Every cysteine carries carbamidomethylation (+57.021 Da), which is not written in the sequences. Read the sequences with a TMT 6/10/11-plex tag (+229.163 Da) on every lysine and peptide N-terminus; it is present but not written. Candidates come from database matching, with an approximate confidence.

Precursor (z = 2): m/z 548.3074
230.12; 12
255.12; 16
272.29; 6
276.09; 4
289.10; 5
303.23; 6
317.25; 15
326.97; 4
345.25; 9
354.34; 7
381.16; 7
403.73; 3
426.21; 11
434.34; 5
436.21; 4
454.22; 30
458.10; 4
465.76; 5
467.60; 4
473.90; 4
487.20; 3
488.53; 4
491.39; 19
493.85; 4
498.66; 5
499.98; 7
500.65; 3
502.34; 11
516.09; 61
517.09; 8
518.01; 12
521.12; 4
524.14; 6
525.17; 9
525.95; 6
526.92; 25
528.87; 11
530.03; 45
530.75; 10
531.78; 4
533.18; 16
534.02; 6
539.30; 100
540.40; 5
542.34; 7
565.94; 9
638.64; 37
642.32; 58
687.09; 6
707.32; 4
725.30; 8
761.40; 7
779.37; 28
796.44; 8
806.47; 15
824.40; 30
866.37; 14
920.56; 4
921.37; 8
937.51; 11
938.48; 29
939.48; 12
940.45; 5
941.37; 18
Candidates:
  SHPSSVPR (confidence 0.98)
Formula: C44[13C]4H79N14[15N]O14 | Calculated monoisotopic mass: 1094.6035 Da | Precursor mass error: -3.0 ppm | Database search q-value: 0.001 | From protein: Progestin and adipoQ receptor family member 9 (Paqr9, A0ABK0LBD5) | Order not fixed by the main ion series: P3-S4
Peak labels:
230.12 → y4(2+)
642.32 → y6
779.37 → y7
317.25 → b1
454.22 → b2
725.30 → b5
824.40 → b6
921.37 → b7
255.12 → y2-NH3
761.40 → y7-H2O
436.21 → b2-H2O
533.18 → b3-H2O
707.32 → b5-H2O
806.47 → b6-H2O
289.10 → a1
426.21 → a2
796.44 → a6
539.30 → parent-H2O(2+)
534.02 → b3-H2O isotope

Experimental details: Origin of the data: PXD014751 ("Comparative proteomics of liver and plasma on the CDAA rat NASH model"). In terms of species, the sample is from Rattus norvegicus. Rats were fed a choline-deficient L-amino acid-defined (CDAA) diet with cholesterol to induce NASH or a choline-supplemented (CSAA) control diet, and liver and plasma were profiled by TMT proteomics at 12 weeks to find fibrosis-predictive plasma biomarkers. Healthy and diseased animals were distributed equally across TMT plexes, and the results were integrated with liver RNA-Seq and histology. The sample: strain: Han Wistar (RjHan:WI); time: 12 weeks on diet; diet: CDAA and CSAA animals mixed in one TMT plex. Digest: trypsin. MS/MS on Orbitrap Fusion Lumos, fragmentation by CID. Fragment m/z values are accurate only to about 0.5.